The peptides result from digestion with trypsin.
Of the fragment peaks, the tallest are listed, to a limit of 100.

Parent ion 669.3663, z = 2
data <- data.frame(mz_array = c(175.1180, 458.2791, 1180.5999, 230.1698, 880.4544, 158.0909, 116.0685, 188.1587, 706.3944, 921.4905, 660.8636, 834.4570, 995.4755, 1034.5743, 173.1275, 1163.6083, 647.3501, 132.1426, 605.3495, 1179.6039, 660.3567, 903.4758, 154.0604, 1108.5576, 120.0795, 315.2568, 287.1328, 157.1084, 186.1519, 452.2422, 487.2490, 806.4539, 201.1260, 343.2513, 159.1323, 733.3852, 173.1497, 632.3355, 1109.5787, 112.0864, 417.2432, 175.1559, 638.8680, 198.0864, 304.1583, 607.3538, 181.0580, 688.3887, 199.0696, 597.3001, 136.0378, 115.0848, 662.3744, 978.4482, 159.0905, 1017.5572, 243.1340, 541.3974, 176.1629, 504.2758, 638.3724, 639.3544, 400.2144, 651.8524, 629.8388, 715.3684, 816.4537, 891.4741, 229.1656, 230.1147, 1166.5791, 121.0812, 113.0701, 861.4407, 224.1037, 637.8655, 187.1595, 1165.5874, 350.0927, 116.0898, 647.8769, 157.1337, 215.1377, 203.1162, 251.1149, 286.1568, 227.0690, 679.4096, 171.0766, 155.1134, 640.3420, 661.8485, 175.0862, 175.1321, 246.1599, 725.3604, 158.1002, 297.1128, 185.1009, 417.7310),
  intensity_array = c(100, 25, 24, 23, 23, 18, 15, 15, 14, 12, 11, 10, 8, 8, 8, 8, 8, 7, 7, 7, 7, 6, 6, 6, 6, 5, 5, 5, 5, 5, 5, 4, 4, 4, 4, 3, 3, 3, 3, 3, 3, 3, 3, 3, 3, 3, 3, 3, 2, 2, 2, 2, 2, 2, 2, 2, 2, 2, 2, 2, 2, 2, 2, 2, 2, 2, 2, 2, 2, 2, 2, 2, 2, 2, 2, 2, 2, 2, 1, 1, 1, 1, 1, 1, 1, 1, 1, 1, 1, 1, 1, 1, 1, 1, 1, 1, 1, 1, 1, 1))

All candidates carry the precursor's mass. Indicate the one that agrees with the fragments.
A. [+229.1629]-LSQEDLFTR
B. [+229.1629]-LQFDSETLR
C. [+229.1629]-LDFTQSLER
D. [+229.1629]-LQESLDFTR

It is C, [+229.1629]-LDFTQSLER.

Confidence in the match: very high
Fragment ions: 175.1180 is y(1) +R, 304.1583 is y(2) +E, 417.2432 is y(3) +L, 504.2758 is y(4) +S, 632.3355 is y(5) +Q, 733.3852 is y(6) +T, 880.4544 is y(7) +F, 995.4755 is y(8) +D, 343.2513 is b(1) +[+229.1629]-L, 458.2791 is b(2) +D, 605.3495 is b(3) +F, 706.3944 is b(4) +T, 834.4570 is b(5) +Q, 921.4905 is b(6) +S, 1034.5743 is b(7) +L, 1163.6083 is b(8) +E, 157.1084 is y(1)-H2O, 158.0909 is y(1)-NH3, 287.1328 is y(2)-NH3, 400.2144 is y(3)-NH3, 487.2490 is y(4)-NH3, 715.3684 is y(6)-H2O, 978.4482 is y(8)-NH3, 688.3887 is b(4)-H2O, 816.4537 is b(5)-H2O, 903.4758 is b(6)-H2O, 1017.5572 is b(7)-NH3, 315.2568 is a(1), 806.4539 is a(5), 660.3567 is precursor-H2O++, 660.8636 is precursor-NH3++, 215.1377 is LE-CO internal, 230.1147 is TQ internal, 243.1340 is LE internal, 112.0864 is imm. R-NH3, 120.0795 is imm. F, 230.1698 is tag ion